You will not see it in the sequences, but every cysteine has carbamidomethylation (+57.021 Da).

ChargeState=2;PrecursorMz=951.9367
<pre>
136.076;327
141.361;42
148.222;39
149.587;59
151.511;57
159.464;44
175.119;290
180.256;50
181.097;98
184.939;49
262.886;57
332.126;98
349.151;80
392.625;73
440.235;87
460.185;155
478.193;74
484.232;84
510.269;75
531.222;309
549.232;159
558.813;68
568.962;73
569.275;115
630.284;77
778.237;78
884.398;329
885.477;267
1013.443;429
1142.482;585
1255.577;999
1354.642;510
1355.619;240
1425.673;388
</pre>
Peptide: EGYQAVLQ[Deamidated]EWEEQHR
Probability correct: 0.99
Modified residues: deamidation on Q8
Elemental formula: C83H119N23O29
Cleavages seen: 9 of 14
Source protein: Chondroitin sulfate N-acetylgalactosaminyltransferase 1 (CSGALNACT1, Q8TDX6)
Protein's organism: Homo sapiens
Observed mass: 1901.859 Da
What each peak is:
136.076,Y immonium
175.119,y1
332.126,b3-18
349.151,int. GYQ
440.235,y3
460.185,b4-18
478.193,b4
531.222,b5-18
549.232,b5
569.275,y4
630.284,b6-18
884.398,y6
1013.443,y7
1142.482,y8
1255.577,y9
1354.642,y10
1425.673,y11

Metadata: Source species: Homo sapiens. Digestion of the proteins employed trypsin. These are HCD spectra.